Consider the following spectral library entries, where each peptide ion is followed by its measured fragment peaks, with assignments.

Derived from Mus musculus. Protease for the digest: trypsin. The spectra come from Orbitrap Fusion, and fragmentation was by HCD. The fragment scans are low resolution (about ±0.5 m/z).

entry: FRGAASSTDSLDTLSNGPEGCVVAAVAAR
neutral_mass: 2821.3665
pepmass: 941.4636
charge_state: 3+
(129.1,21),(136.1,22),(175.1,20) y1
(199.2,15),(203.1,16),(217.1,15) b4(2+)
(227.1,19),(284.1,19),(317.2,40) y3
(416.3,22) y4,(468.3,15),(487.3,38) y5
(503.3,16) b5,(558.4,70) y6,(559.4,19) y6 M+1
(572.0,95) y12(2+),(573.0,24),(600.4,35) y13(2+)
(646.5,53),(655.4,52) b13(2+),(657.4,74) y7 or y14(2+)
(658.4,26),(689.1,24),(703.0,18) b14-H2O(2+)
(744.7,15),(755.6,18) b15(2+),(756.5,50) y8
(757.5,26),(776.7,16),(828.5,30)
(832.7,37),(840.8,32) b17(2+),(841.5,33)
(859.6,34) y9,(893.5,44) b9,(916.6,85) y10
(917.6,48) y10 M+1,(935.7,46) precursor-H2O(3+),(980.5,33) b10
(1025.3,23),(1026.3,18),(1045.6,21) y11
(1046.6,18),(1093.6,39) b11,(1094.6,29) b11 M+1
(1115.7,16),(1142.6,100) y12,(1143.6,59) y12 M+1
(1144.7,27),(1199.7,87) y13,(1200.6,55) y13 M+1
(1201.6,17),(1208.6,34) b12,(1209.6,31) b12 M+1
(1291.6,19) b13-H2O,(1296.6,16),(1309.6,22) b13
(1310.5,24),(1313.7,48) y14,(1314.7,32) y14 M+1
(1383.7,20) y15-NH3,(1400.7,49) y15,(1401.7,35) y15 M+1
(1422.7,24) b14
END
Probability: 99%

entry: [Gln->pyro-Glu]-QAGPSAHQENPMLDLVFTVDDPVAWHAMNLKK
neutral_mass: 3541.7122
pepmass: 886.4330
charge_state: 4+
(129.2,11) y1-H2O,(136.1,8),(173.2,10)
(183.2,6) b2,(185.2,7),(201.2,12)
(229.1,10),(231.1,5),(249.2,6)
(330.2,6),(342.2,6),(441.3,6)
(448.9,6),(457.2,34),(458.2,10)
(502.5,34) y4,(542.4,6),(550.9,34) b11(2+)
(551.5,18),(571.3,6),(578.4,10)
(616.5,18) b12(2+) or y5-NH3,(628.4,11),(648.1,28) y11(2+)
(649.1,9),(666.6,10),(673.5,10)
(705.7,15) y12(2+),(722.0,14),(730.4,12) b14(2+)
(731.2,19),(763.2,19) y13(2+),(787.1,9) b15(2+)
(812.7,21) y14(2+),(841.6,14) y7,(862.9,23)
(863.7,26),(900.4,14),(927.7,13) y16-H2O(2+)
(936.8,100) y16(2+),(937.7,47),(986.3,44) y17(2+)
(987.0,12),(1003.5,78) b10,(1004.5,42) b10 M+1
(1005.4,17),(1027.6,12) y8,(1042.8,12) y18(2+)
(1099.9,14),(1100.8,26),(1101.7,9)
(1123.6,6),(1148.7,6),(1156.8,13) y20(2+)
(1157.8,12),(1231.5,13) b12,(1232.5,10) b12 M+1
(1233.5,6),(1294.7,18) y11,(1295.8,12) y11 M+1
(1296.8,6),(1349.9,6),(1459.6,6) b14
(1460.6,6) b14 M+1
END
Probability: 99%

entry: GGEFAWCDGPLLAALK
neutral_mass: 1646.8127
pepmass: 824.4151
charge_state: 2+
(120.2,28) imm F,(129.1,30) y1-H2O,(136.1,32)
(147.2,19) y1,(159.1,23) imm W,(175.1,18)
(203.2,22),(233.2,40),(244.1,40) b3
(251.2,20),(260.2,16) y2,(261.1,28)
(315.2,14),(331.2,19) y3,(350.2,24)
(376.2,33),(391.2,18) b4,(392.2,21)
(402.3,19) y4,(417.2,18),(434.2,23) a5
(462.3,36) b5,(463.1,16),(479.3,16)
(511.3,13),(515.4,12) y5,(539.3,14)
(578.2,14),(603.4,13),(630.3,11) b6-H2O
(648.3,13) b6,(684.4,14),(685.5,14)
(725.5,18) y7,(741.5,15),(751.5,14) b7
(782.5,42) y8,(783.6,13) y8 M+1,(794.3,19)
(870.5,19),(871.5,18),(897.5,30) y9
(898.6,18) y9 M+1,(909.4,16),(910.4,14)
(985.5,14),(996.5,48),(997.5,20)
(998.5,14),(1000.6,89) y10,(1001.6,47) y10 M+1
(1076.8,14),(1084.7,14),(1085.6,23)
(1086.8,21),(1109.6,20),(1161.6,15)
(1186.6,100) y11,(1187.7,49) y11 M+1,(1257.7,41) y12
(1258.7,23) y12 M+1,(1272.5,13),(1387.7,18)
(1388.7,16)
END
Probability: 99%

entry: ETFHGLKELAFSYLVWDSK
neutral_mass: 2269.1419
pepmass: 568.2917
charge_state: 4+
(120.2,15) imm F,(129.1,20) y1-H2O,(136.1,100) imm Y
(159.0,17) imm W,(175.1,10) y3(2+),(185.2,21)
(201.2,19),(213.1,9) b2-H2O,(223.1,9)
(234.2,48) y2,(235.1,11),(286.2,9)
(302.1,8),(314.4,11),(317.5,9)
(349.2,31) y3,(361.2,7),(389.1,9)
(401.2,10),(432.7,8),(436.6,12)
(437.4,11),(448.1,8),(488.3,8)
(535.3,78) y4,(536.3,26) y4 M+1,(562.9,15)
(564.0,13),(628.4,20) b11-H2O(2+),(634.3,88) y5
(635.4,36) y5 M+1,(657.6,18),(672.0,29) b12-H2O(2+)
(680.9,43) b12(2+) or y17(3+),(730.6,12),(739.7,17)
(747.5,29) y6,(748.4,13) y6 M+1,(749.0,20)
(753.6,19) b13-H2O(2+),(807.7,8),(810.1,4) b14-H2O(2+)
(813.4,5) b7,(819.7,4),(872.5,11)
(873.5,5),(900.7,4),(908.6,4)
(910.5,6) y7,(911.6,7),(942.5,6) b8
(944.5,6),(1011.5,4) y17-H2O(2+),(1029.5,3)
(1045.4,2),(1055.4,5) b9,(1056.5,4) b9 M+1
(1108.6,3) b10-H2O,(1126.6,4) b10,(1127.6,3)
(1157.5,4),(1178.5,3),(1195.7,4)
(1273.9,3)
END
Probability: 99%

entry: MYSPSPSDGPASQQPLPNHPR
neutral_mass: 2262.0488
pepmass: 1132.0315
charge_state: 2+
(129.1,6),(138.1,6),(147.2,4)
(175.1,6) y1,(185.2,6),(186.1,5)
(204.1,10),(251.0,4),(267.1,4) a2
(272.2,36) y2,(273.2,5),(300.1,5)
(382.1,8) b3,(409.3,5) y3,(472.0,4)
(484.3,15),(485.3,5),(523.4,4) y4
(553.3,5),(571.2,6),(620.4,46) y5
(621.4,12) y5 M+1,(654.8,8),(700.0,20) y13(2+)
(722.1,5),(757.5,7) y14(2+),(771.7,5)
(778.3,5),(782.8,9),(830.5,44) y7
(831.6,19) y7 M+1,(849.6,42) y16(2+),(850.4,11)
(865.4,14) b8,(898.9,7),(902.5,35)
(903.4,18),(916.1,54),(941.8,100) y18(2+)
(942.6,18),(985.2,50) y19(2+),(1011.2,13)
(1025.7,13),(1068.6,13) y9-H2O,(1085.7,13)
(1086.6,12) y9,(1099.7,25),(1100.7,28)
(1114.6,23),(1123.4,33) precursor-H2O(2+),(1124.0,36)
(1201.7,5),(1204.7,5),(1238.7,8)
(1248.6,5),(1253.6,4),(1270.5,7)
(1305.7,5) b13,(1312.6,4),(1324.7,6) y12-NH3
(1361.8,4),(1398.8,30) y13,(1399.8,21) y13 M+1
(1450.8,4)
END
Probability: 99%